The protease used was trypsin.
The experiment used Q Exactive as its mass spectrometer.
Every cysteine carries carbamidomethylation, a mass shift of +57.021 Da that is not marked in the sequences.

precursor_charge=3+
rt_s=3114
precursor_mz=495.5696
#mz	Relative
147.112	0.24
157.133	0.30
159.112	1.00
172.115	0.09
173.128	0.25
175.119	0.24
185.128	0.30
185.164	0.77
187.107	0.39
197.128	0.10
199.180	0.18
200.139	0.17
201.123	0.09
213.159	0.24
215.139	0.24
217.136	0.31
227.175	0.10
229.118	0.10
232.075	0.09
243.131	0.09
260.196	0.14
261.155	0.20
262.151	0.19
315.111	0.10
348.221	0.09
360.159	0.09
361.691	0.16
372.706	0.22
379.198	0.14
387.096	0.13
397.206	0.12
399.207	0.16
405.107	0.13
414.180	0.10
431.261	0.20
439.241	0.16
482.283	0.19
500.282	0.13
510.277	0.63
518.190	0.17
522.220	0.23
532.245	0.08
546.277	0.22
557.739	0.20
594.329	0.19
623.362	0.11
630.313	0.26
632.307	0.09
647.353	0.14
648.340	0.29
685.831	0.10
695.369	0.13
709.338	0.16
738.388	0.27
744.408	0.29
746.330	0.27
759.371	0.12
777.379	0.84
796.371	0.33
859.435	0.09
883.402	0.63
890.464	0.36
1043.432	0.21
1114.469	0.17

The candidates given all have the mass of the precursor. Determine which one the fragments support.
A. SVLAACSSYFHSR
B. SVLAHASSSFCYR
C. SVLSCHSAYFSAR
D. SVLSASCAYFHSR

The peptide is SVLAACSSYFHSR (A).

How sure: 99%
Peak labels: y1 +R = 175.119, y2 +S = 262.151, y3 +H = 399.207, y4 +F = 546.277, y5 +Y = 709.338, y6 +S = 796.371, y7 +S = 883.402, y8 +C = 1043.432, y8(2+) = 522.220, y9 +A = 1114.469, y9(2+) = 557.739, b2 +SV = 187.107, a2 = 159.112